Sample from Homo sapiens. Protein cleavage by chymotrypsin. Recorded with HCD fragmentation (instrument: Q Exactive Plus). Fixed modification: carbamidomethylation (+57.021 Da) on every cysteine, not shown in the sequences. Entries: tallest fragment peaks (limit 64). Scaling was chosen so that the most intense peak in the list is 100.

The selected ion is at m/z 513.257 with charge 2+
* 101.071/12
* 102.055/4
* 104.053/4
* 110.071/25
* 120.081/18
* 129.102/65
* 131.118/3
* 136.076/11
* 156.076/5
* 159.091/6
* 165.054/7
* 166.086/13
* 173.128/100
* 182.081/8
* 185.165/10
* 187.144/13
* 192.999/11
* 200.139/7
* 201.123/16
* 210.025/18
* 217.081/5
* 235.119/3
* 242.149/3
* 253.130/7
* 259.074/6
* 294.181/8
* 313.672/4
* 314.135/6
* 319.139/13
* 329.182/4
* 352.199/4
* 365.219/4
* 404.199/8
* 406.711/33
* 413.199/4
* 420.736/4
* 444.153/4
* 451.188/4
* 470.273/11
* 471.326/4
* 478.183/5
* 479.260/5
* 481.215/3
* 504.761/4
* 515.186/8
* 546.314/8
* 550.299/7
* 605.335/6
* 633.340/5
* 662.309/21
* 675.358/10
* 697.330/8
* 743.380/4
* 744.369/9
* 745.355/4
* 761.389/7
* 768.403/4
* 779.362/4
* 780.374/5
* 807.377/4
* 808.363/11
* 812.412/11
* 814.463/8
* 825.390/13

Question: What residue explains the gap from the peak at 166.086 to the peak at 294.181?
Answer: The separation is 128.095, consistent with lysine (K) at residue mass 128.095.

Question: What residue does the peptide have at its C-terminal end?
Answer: That is phenylalanine (F).

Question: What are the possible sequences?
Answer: SIQM(ox)ANAKF - firm

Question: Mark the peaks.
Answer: a2 173.128; Imm-F 120.081; b2 201.123; y1 166.086; y7 825.390; Imm-Q 101.071; y7-NH3 808.363; y2 294.181; y6 697.330; y5 550.299; y7-CH4SO 761.389; y4 479.260; Imm-M 104.053; y3 365.219; y7^2 413.199; b3 329.182

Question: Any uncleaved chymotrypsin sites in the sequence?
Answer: Missed sites: 0.

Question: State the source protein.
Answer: Cytoplasmic dynein 1 heavy chain 1 (DYNC1H1, Q14204), residues 1858 to 1866.

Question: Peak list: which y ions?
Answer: y1, y2, y3, y4, y5, y6 and y7.

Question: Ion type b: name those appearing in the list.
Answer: b2 and b3.